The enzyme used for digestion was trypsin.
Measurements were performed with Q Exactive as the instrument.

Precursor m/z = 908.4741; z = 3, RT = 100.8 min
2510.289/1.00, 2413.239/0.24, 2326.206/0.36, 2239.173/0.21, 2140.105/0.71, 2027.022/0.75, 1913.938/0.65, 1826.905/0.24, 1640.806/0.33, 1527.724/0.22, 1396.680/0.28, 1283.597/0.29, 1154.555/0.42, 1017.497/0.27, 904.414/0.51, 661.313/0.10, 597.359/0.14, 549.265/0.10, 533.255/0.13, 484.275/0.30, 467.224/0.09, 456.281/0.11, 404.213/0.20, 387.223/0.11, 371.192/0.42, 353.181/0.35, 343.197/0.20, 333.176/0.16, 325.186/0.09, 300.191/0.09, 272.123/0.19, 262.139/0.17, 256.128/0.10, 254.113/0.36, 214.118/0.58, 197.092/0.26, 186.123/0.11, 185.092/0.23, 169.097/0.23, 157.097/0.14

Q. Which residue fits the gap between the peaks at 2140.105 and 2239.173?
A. The gap is 99.068, which matches valine (V), residue mass 99.068.

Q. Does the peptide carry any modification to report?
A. No reportable modification.

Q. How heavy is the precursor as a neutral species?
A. 2722.400 Da, obtained as 3 × (m/z − 1.00728).

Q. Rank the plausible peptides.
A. VNPSSVILSSVLMLEHLGWQEAADK, near certain

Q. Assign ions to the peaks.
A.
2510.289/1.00 y23, 2413.239/0.24 y22, 2326.206/0.36 y21, 2239.173/0.21 y20, 2140.105/0.71 y19, 2027.022/0.75 y18, 1913.938/0.65 y17, 1826.905/0.24 y16, 1640.806/0.33 y14, 1527.724/0.22 y13, 1396.680/0.28 y12, 1283.597/0.29 y11, 1154.555/0.42 y10, 1017.497/0.27 y9, 904.414/0.51 y8, 661.313/0.10 y6, 597.359/0.14 PSSVIL internal, 549.265/0.10 unknown, 533.255/0.13 y5, 484.275/0.30 PSSVI internal, 467.224/0.09 b5-H2O, 456.281/0.11 unknown, 404.213/0.20 y4, 387.223/0.11 SSVI internal, 371.192/0.42 PSSV internal, 353.181/0.35 unknown, 343.197/0.20 unknown, 333.176/0.16 y3, 325.186/0.09 unknown, 300.191/0.09 SVI internal, 272.123/0.19 PSS internal, 262.139/0.17 y2, 256.128/0.10 unknown, 254.113/0.36 PSS-H2O internal, 214.118/0.58 b2, 197.092/0.26 b2-NH3, 186.123/0.11 a2, 185.092/0.23 PS internal, 169.097/0.23 unknown, 157.097/0.14 PS-CO internal

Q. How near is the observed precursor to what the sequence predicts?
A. By calculation the m/z is 908.4739, which means an error of +0.2 ppm.

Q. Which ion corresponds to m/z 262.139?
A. At m/z 262.139: y2, corresponding to the last 2 residues (DK), charge 1+.

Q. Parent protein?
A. Isocitrate dehydrogenase [NADP] (icd, P65099), residues 356 to 380.

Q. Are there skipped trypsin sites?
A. No.